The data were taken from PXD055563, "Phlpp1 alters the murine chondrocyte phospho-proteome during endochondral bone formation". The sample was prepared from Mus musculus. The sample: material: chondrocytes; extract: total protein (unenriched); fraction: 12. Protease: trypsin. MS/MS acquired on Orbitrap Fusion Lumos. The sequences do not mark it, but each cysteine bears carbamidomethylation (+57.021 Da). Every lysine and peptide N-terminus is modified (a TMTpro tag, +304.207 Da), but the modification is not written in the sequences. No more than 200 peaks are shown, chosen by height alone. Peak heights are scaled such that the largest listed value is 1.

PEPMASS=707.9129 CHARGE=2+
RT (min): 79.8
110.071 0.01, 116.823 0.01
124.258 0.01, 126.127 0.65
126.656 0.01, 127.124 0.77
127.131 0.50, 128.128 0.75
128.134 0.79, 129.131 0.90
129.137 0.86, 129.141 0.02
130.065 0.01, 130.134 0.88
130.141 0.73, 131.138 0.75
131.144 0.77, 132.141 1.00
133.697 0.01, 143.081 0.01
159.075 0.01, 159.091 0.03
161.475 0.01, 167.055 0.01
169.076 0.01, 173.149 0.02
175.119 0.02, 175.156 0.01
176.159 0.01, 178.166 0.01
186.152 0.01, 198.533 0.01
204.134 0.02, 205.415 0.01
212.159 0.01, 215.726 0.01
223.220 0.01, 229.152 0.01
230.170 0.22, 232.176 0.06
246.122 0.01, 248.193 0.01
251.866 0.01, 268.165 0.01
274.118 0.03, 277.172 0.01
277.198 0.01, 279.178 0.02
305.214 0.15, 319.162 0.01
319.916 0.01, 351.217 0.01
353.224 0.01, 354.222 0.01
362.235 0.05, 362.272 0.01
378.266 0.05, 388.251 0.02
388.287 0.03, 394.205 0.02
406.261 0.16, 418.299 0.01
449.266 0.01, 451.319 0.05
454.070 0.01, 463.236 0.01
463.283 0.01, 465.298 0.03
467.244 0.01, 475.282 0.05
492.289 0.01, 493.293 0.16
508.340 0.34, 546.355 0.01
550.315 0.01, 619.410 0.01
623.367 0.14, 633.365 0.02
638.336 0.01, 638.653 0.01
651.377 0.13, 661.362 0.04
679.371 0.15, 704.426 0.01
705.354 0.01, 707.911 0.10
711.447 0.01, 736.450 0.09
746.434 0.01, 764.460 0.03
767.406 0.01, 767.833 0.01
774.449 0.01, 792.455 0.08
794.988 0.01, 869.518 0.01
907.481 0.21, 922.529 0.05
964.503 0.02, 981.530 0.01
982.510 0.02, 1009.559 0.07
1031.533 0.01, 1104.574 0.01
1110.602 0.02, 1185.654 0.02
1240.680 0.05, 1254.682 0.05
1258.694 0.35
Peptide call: TSWLDGK
Probability correct: 99%
Not ruled out: none in contention
Modifications: only the fixed ones | Formula: C52[13C]14H105N11[15N]4O18 | Calculated mass: 1413.8113 Da | Matched intensity: 89% | Cleavages seen: 6 of 6 | Taxon: Mus musculus | Observed mass: 1413.811 Da | Order taken from the database: none
Fragment matches:
| m/z | ion |
|---|---|
| 132.141 | reporter ion |
| 129.131 | reporter ion |
| 130.134 | reporter ion |
| 129.137 | reporter ion |
| 128.134 | reporter ion |
| 131.144 | reporter ion |
| 127.124 | reporter ion |
| 128.128 | reporter ion |
| 131.138 | reporter ion |
| 130.141 | reporter ion |
| 126.127 | reporter ion |
| 127.131 | reporter ion |
| 508.340 | y2 |
| 907.481 | b5 |
| 406.261 | b1 |
| 493.293 | b2 |
| 305.214 | tag ion |
| 679.371 | b3 |
| 623.367 | y3 |
| 651.377 | a3 |
| 707.911 | parent^2 |
| 736.450 | y4 |
| 792.455 | b4 |
| 1009.559 | y6 |
| 451.319 | y1 |
| 378.266 | a1 |
| 922.529 | y5 |
| 475.282 | b2-H2O |
| 661.362 | b3-H2O |
| 764.460 | a4 |
| 465.298 | a2 |
| 274.118 | int(SW) |
| 159.091 | immonium W |
| 129.141 | reporter ion |
| 964.503 | b6 |
| 246.122 | int(SW-CO) |
| 774.449 | b4-H2O |